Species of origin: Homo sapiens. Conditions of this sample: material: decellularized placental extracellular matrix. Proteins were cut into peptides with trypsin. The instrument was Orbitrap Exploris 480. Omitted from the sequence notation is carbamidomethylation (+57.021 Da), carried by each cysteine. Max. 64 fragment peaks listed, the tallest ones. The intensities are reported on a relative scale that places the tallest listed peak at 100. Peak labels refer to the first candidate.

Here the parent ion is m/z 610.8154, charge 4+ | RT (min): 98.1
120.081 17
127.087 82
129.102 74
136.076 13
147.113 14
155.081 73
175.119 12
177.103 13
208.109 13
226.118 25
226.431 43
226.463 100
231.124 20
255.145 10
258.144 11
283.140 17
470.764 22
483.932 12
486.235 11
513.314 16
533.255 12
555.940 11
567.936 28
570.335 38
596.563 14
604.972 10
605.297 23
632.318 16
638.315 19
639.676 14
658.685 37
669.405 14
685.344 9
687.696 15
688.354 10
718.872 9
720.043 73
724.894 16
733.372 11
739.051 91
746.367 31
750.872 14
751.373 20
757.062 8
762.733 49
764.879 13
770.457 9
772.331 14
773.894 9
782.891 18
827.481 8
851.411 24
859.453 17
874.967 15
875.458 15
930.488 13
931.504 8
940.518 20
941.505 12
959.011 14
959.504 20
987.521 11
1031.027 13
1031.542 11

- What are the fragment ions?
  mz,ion
127.087,a_2
155.081,b_2
175.119,y_1
208.109,b_3-H2O
226.118,b_3
255.145,a_4
258.144,internal GTV
283.140,b_4
470.764,y_10^2+
513.314,y_5
570.335,y_6
596.563,y_26^4+
639.676,y_20^3+
658.685,y_21^3+
669.405,y_7
687.696,y_22^3+
720.043,y_23^3+
724.894,y_15^2+
739.051,y_24^3+
750.872,b_17^2+
751.373,b_17^2+ 13C
762.733,y_25^3+
770.457,y_8
773.894,y_16-NH3^2+
827.481,y_9
859.453,b_11-H2O
874.967,y_18^2+
940.518,y_10
959.011,y_20^2+
959.504,y_20^2+ 13C
987.521,y_21^2+
1031.027,y_22^2+

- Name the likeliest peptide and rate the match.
  GPAGPSGPAGKDGRTGHP[Oxidation]GTVGPAGIR (prob. 90%)